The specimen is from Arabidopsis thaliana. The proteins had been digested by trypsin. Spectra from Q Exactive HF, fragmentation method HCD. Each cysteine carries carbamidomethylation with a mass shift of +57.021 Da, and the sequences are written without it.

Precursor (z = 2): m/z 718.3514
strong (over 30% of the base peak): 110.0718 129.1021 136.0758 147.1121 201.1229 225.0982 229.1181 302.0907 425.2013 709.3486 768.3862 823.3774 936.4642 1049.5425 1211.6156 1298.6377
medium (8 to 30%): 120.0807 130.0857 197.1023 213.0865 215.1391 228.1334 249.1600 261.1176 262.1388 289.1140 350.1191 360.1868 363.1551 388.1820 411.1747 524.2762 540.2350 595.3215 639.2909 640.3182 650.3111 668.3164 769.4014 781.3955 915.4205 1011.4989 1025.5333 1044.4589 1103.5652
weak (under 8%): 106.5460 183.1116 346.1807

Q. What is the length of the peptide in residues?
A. Residues: 12.

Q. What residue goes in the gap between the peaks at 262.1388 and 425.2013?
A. Delta = 163.0625; match: tyrosine (Y) (residue mass 163.0633).

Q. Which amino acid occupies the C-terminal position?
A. Lysine (K).

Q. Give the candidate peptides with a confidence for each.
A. HSWSGLPFVYDK, 0.99

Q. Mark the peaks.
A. H immonium = 110.0718, b2 = 225.0982, Y immonium = 136.0758, prec-18^2+ = 709.3486, y1-18 = 129.1021, y3 = 425.2013, y6 = 768.3862, y1 = 147.1121, y10 = 1211.6156, y11 = 1298.6377, F immonium = 120.0807, b6 = 668.3164, y2 = 262.1388, y9 = 1025.5333, y1-17 = 130.0857, b9 = 1011.4989, y4 = 524.2762, a6 = 640.3182, b3 = 411.1747, a2 = 197.1023, b6-18 = 650.3111

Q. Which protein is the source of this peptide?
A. Arogenate dehydrogenase 2, chloroplastic (TYRAAT2, Q9LMR3), residues 183 to 194 (shared; other genes: 1).